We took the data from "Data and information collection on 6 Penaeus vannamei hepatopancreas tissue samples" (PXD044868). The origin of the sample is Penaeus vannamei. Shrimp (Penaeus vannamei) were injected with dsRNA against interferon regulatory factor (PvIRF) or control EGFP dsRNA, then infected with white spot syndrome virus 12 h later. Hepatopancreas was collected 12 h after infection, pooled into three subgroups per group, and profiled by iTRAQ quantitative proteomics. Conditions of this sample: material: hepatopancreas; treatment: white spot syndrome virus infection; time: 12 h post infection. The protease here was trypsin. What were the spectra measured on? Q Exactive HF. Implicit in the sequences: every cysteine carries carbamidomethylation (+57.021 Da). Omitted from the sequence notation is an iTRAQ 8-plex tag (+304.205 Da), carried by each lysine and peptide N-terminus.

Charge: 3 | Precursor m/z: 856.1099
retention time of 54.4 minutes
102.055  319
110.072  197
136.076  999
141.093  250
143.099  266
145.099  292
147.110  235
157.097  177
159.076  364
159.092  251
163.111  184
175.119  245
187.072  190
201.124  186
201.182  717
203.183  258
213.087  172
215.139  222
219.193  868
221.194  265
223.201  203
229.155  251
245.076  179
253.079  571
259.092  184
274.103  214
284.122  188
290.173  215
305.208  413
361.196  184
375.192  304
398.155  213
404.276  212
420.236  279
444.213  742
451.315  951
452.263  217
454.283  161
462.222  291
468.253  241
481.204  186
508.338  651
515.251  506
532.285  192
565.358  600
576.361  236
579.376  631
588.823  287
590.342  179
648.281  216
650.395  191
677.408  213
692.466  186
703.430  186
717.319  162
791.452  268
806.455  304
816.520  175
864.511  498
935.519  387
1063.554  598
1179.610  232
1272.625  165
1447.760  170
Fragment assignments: 290.173 y3 +TGL | 576.361 b3 +TGL | 677.408 b4 +T | 806.455 b5 +E | 1063.554 b7 +EQ | 1447.760 b11 | 102.055 Imm-E
Best hit: TGLTEEQLAAEPGEGGTFAITGL, 0.90
Elemental formula: C105[13C]7H180N27[15N]O40 | Bonds covered: 6 of 22 | Protein: Regucalcin (C7M84_013350, A0A423SWB6) | Organism: Penaeus vannamei | Cleavage: one end was not made by the enzyme | Stretches of unproven order: T1-L3, E6-Q7, L8-E11, P12-I20, T21-L23